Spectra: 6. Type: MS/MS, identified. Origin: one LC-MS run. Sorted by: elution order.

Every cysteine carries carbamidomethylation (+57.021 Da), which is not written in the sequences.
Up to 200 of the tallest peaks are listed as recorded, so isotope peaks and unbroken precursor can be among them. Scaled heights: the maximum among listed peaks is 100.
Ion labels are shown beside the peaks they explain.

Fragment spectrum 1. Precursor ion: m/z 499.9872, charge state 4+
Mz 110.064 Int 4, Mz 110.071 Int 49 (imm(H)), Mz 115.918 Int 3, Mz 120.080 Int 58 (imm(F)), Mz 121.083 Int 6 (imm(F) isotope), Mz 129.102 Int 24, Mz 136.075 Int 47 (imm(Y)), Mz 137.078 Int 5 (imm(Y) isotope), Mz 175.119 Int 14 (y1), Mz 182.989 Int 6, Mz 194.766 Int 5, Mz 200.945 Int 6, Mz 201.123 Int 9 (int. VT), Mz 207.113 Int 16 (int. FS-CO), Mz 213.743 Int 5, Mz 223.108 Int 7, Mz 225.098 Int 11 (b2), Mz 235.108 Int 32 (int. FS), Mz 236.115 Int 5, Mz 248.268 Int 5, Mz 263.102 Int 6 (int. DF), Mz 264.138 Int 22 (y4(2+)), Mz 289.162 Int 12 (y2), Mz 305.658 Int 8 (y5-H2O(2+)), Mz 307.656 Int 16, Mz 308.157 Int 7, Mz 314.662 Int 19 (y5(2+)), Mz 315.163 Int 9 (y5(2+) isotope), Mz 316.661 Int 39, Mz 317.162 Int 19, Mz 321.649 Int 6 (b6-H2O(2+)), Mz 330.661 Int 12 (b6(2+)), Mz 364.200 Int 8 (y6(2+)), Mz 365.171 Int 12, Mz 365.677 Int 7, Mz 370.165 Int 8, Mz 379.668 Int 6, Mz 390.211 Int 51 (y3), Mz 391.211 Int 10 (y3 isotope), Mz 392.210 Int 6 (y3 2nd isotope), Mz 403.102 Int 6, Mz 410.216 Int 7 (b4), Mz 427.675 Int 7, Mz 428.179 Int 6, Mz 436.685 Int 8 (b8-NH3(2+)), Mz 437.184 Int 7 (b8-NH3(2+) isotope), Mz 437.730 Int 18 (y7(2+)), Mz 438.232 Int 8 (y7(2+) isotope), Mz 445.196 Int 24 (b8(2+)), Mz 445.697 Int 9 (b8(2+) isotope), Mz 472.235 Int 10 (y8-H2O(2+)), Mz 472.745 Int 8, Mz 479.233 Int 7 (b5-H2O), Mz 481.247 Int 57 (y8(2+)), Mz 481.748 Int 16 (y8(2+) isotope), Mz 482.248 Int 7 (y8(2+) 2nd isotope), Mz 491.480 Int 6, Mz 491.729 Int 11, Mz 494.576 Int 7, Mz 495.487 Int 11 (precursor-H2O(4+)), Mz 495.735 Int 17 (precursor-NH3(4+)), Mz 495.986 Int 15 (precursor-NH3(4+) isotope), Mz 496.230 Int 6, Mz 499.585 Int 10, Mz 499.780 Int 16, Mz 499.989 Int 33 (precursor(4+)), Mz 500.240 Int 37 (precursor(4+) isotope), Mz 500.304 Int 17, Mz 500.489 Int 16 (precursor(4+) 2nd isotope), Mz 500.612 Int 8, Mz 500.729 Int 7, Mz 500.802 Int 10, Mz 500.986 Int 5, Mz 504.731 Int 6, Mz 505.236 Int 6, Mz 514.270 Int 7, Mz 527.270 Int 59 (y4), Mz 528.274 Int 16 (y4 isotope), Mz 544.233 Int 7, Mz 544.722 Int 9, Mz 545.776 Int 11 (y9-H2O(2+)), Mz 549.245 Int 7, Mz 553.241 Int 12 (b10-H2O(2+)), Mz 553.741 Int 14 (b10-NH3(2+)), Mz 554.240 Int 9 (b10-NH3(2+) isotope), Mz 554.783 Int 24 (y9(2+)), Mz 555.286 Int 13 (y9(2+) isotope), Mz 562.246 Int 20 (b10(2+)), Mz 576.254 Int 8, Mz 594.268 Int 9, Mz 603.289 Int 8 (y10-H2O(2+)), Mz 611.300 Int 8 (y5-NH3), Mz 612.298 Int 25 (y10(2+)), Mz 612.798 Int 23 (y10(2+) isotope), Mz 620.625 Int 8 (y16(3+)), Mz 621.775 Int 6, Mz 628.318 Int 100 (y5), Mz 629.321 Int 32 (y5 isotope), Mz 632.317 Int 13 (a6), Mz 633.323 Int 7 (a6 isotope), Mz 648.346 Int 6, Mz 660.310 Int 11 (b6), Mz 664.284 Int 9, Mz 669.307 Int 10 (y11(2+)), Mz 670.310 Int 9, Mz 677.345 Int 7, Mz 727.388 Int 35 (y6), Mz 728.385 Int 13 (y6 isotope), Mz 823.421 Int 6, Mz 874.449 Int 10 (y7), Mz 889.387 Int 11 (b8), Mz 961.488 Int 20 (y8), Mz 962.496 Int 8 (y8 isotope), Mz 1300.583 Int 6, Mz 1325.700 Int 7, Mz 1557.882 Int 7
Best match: HSKGSYNDFSFVTHTNR, 99%
Formula: C87H125N27O28
Monoisotopic mass: 1995.9187 Da
Precursor mass error: +0.5 ppm
Bond coverage: 14 of 16
Organism: Homo sapiens
Precursor neutral mass: 1995.920 Da

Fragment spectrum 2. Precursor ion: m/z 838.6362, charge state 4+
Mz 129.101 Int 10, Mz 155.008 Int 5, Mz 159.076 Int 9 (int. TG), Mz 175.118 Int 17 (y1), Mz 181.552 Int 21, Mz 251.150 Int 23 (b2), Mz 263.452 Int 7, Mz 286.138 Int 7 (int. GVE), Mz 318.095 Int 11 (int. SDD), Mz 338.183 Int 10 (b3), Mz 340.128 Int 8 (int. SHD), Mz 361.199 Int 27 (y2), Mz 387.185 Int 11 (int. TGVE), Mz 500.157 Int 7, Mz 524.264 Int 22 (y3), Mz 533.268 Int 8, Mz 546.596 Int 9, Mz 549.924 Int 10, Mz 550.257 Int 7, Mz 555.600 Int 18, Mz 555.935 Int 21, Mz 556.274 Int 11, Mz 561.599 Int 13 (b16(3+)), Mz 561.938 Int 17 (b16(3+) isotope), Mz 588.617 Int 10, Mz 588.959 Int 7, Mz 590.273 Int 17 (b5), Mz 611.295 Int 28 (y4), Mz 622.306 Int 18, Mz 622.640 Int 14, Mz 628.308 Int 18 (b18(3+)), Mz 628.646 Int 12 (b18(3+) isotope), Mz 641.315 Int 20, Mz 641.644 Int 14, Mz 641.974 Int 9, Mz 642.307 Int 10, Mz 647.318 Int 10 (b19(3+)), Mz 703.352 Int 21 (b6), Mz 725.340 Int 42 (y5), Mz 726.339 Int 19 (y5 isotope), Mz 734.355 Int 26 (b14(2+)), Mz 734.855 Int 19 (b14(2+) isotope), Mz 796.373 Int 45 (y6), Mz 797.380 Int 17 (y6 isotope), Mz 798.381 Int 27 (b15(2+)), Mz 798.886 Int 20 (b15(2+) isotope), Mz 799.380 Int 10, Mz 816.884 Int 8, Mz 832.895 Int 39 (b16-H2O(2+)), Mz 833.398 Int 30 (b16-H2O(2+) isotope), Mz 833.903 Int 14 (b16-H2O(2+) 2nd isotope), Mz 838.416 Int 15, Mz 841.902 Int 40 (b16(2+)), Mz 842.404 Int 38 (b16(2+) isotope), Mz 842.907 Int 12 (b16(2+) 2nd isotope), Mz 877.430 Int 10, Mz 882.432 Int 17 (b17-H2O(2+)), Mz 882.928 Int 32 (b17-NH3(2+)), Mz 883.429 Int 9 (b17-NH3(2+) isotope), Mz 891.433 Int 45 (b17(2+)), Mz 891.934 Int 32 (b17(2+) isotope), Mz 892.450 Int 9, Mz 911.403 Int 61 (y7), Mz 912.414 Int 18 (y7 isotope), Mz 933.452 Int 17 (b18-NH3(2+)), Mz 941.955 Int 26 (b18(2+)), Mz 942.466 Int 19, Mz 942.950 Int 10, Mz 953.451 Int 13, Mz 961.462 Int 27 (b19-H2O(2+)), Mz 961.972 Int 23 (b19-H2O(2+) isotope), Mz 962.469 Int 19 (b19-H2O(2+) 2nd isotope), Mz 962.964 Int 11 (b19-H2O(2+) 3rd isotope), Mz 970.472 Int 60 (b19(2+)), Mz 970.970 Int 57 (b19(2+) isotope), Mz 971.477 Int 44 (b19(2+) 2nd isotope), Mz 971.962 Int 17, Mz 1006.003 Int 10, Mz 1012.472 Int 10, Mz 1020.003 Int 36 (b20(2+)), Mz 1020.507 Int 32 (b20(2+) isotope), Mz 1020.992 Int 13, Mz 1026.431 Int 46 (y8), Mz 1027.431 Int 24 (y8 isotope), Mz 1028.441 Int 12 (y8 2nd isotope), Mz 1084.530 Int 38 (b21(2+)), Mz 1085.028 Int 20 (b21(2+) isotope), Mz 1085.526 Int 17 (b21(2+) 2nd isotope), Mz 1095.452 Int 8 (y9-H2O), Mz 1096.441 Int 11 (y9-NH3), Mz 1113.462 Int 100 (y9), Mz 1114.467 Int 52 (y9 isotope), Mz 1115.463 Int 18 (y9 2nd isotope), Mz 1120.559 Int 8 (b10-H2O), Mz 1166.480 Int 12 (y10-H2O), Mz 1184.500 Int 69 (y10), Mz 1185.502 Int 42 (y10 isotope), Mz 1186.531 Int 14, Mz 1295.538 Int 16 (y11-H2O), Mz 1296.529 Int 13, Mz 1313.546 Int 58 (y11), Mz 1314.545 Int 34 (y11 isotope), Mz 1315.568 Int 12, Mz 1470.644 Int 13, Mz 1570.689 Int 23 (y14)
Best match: LHSHDIKYGSGSGQQSVTGVEASDDANSYWR, 99%
Formula: C142H211N43O52
Monoisotopic mass: 3350.5188 Da
Precursor mass error: -0.9 ppm
Bond coverage: 21 of 30
Organism: Homo sapiens
Precursor neutral mass: 3350.516 Da

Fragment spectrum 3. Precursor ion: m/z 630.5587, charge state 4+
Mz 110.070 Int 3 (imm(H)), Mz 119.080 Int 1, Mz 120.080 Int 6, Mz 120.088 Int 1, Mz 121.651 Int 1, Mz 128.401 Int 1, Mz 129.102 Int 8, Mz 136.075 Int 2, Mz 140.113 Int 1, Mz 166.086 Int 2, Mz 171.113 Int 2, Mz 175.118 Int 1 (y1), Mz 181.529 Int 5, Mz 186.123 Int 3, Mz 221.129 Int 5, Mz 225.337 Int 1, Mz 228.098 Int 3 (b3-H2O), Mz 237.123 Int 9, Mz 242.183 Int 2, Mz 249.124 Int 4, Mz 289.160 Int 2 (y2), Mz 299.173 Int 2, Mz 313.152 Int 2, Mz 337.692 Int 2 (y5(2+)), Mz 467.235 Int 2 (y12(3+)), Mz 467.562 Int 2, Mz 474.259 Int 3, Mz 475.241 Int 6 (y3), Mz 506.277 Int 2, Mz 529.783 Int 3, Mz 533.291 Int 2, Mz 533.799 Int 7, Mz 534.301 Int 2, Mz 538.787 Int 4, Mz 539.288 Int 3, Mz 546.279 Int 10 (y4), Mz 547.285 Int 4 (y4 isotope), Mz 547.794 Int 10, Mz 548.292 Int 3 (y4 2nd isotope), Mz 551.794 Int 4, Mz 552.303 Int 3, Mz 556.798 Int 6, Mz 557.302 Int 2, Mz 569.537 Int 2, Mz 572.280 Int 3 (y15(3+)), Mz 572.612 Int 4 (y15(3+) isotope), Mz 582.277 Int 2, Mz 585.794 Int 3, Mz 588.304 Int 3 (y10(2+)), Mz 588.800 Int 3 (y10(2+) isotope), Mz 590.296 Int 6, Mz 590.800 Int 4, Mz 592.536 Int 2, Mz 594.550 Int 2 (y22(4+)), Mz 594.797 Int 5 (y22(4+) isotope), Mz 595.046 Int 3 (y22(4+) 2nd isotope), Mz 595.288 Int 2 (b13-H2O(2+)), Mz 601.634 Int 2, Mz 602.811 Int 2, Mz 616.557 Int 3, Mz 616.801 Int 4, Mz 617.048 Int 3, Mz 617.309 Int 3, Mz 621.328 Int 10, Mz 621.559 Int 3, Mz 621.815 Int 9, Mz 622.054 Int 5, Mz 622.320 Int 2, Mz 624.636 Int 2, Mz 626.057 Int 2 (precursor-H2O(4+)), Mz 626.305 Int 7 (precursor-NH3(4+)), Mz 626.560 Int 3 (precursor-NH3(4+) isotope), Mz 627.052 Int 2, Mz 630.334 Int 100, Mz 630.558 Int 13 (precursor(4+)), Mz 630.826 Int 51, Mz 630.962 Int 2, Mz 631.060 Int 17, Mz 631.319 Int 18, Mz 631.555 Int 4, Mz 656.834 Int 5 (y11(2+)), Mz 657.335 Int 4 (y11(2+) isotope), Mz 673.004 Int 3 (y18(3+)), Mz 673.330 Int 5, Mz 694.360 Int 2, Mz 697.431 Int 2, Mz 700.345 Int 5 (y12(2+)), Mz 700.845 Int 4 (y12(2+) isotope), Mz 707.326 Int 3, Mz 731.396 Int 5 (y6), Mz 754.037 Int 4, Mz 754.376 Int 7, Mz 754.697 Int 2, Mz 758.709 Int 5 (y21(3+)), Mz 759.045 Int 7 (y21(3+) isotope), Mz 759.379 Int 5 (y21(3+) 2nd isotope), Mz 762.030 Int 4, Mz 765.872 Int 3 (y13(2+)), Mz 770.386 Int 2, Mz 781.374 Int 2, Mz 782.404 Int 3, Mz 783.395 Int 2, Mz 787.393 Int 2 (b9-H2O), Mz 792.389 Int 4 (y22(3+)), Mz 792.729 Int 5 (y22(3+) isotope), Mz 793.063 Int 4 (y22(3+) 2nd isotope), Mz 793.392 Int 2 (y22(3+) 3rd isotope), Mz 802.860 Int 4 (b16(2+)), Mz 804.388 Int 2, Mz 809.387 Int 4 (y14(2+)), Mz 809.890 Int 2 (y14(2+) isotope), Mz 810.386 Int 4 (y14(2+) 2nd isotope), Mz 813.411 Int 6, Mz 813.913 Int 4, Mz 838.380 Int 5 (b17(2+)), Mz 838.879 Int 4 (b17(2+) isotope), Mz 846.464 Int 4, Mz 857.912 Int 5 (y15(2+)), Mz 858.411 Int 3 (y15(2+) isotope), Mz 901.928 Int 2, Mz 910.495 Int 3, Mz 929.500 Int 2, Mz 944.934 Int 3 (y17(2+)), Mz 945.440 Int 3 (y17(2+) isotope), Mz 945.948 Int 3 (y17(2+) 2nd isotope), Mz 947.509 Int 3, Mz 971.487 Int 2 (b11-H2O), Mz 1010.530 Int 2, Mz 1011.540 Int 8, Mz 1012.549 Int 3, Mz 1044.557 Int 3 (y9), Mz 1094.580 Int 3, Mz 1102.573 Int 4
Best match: GSTGSLKSSPSMSHMEALGKAWNR, 99%
Formula: C105H171N33O35S2
Monoisotopic mass: 2518.2057 Da
Precursor mass error: +0.0 ppm
Bond coverage: 19 of 23
Organism: Homo sapiens
Precursor neutral mass: 2518.206 Da

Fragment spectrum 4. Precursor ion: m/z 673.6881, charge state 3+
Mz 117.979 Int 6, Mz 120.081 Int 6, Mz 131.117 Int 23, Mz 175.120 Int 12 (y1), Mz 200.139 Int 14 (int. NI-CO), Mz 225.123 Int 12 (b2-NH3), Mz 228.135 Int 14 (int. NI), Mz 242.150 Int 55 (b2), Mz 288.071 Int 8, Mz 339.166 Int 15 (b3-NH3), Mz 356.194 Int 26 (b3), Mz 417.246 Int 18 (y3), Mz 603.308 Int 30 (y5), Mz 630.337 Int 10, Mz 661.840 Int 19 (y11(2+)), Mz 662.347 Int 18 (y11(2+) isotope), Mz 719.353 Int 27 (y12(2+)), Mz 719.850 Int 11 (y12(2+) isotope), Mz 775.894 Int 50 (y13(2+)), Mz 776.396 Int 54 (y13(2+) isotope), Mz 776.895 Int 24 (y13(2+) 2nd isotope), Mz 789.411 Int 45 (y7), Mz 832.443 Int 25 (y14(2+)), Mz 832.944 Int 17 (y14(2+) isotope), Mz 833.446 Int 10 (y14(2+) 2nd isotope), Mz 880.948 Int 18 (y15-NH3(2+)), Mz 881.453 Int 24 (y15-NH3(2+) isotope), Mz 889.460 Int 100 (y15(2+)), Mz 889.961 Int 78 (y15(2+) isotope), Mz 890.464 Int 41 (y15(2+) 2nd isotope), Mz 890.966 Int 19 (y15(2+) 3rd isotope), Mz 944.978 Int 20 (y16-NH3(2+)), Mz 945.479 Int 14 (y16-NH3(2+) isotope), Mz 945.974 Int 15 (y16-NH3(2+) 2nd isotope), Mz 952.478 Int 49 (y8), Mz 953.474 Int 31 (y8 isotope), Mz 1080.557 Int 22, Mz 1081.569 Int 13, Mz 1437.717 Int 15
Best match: LQNIIDNQKYSVADIER, 99%
Formula: C87H143N25O30
Monoisotopic mass: 2018.0433 Da
Precursor mass error: -0.4 ppm
Bond coverage: 10 of 16
Organism: Homo sapiens
Precursor neutral mass: 2018.042 Da

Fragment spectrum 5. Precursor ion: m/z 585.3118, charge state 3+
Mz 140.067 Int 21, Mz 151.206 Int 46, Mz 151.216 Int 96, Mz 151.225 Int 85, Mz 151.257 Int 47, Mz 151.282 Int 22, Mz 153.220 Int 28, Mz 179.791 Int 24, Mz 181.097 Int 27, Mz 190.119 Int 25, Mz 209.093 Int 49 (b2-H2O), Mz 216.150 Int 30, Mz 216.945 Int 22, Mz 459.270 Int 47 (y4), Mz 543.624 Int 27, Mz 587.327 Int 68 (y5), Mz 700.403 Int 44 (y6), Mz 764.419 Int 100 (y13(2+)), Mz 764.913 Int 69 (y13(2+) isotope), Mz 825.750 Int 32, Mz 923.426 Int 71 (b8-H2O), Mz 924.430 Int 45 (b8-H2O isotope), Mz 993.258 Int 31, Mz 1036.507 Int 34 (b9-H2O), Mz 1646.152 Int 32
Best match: EPSDNLREILQNVAR, 90%
Formula: C73H124N24O26
Monoisotopic mass: 1752.9119 Da
Precursor mass error: +1.0 ppm
Bond coverage: 4 of 14
Organism: Homo sapiens
Precursor neutral mass: 1752.914 Da

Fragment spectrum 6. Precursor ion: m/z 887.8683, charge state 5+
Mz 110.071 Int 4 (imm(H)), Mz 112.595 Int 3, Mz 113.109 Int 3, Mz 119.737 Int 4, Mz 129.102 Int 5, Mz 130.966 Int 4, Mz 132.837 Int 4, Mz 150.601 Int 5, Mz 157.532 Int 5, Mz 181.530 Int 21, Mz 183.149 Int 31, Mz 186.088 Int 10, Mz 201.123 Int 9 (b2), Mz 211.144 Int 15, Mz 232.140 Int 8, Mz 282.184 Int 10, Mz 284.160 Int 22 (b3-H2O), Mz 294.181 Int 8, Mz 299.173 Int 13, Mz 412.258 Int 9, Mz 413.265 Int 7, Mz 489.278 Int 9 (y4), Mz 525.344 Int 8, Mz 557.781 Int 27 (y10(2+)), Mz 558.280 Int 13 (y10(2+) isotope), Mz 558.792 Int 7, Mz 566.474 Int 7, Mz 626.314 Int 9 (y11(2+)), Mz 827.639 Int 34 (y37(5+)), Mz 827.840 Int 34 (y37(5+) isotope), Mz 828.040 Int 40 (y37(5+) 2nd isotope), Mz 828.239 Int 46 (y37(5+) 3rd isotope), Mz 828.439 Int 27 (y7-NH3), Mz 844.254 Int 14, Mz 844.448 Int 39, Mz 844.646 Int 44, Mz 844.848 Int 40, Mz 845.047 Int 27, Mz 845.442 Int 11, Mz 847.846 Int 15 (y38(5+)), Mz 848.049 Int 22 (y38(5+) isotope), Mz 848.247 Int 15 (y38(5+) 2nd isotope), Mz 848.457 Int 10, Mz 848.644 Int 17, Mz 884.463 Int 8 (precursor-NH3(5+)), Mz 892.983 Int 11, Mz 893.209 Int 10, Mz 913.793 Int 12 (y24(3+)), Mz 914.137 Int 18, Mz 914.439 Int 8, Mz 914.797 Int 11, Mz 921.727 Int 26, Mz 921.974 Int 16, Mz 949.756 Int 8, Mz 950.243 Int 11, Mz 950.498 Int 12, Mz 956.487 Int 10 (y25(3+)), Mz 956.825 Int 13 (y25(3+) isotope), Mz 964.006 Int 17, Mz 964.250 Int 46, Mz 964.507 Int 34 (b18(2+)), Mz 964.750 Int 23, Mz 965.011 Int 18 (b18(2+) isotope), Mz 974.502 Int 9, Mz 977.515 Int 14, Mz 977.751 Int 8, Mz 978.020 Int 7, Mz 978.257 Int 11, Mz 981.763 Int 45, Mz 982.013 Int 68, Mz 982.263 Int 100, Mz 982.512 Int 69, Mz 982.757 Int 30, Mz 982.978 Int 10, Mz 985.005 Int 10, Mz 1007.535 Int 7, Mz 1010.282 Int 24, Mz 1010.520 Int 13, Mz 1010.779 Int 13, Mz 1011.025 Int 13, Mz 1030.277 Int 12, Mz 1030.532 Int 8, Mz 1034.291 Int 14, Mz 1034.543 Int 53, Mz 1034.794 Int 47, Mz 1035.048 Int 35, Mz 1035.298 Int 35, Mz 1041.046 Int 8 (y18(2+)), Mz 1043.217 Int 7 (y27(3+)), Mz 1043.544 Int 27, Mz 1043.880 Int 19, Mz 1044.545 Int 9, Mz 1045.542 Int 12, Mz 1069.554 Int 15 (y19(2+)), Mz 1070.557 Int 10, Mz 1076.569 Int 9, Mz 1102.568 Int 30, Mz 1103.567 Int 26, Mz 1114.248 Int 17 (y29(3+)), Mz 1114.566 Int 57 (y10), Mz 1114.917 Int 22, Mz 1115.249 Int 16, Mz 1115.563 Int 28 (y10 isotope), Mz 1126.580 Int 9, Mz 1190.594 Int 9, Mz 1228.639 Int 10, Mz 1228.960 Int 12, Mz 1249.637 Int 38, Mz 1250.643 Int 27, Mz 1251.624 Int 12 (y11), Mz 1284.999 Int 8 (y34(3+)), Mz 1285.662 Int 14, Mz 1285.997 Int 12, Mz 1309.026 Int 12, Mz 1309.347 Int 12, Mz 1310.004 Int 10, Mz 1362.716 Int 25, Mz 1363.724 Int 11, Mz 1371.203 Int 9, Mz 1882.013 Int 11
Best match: LSTPIAGLDNINVFLKACEQIGLKEAQLFHPGDLQDLSNR, 90%
Formula: C196H316N54O61S
Monoisotopic mass: 4434.3006 Da
Precursor mass error: +1.0 ppm
Bond coverage: 13 of 39
Organism: Homo sapiens
Precursor neutral mass: 4434.305 Da

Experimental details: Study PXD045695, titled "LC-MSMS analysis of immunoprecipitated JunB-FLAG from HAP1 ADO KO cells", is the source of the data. The sample is from Homo sapiens. Flag-Trap immunoprecipitation of JUNB-FLAG, on-bead reduction (DTT), alkylation (chloroacetamide), overnight Arg-C digestion, C18 desalting; nanoLC (Ultimate 3000, EASY-spray) coupled to Orbitrap Eclipse, label-free DDA. The sample: strain: HAP1; material: cells; genotype: ADO knockout, transfected with JUNB-FLAG plasmid; health: chronic myelogenous leukemia derived cell line; treatment: non-targeting control siRNA; dose: 25 nM siRNA; medium: IMDM; extract: JUNB-FLAG immunoprecipitation (Flag-Trap), Arg-C digest. Which instrument and fragmentation? Orbitrap Eclipse and HCD.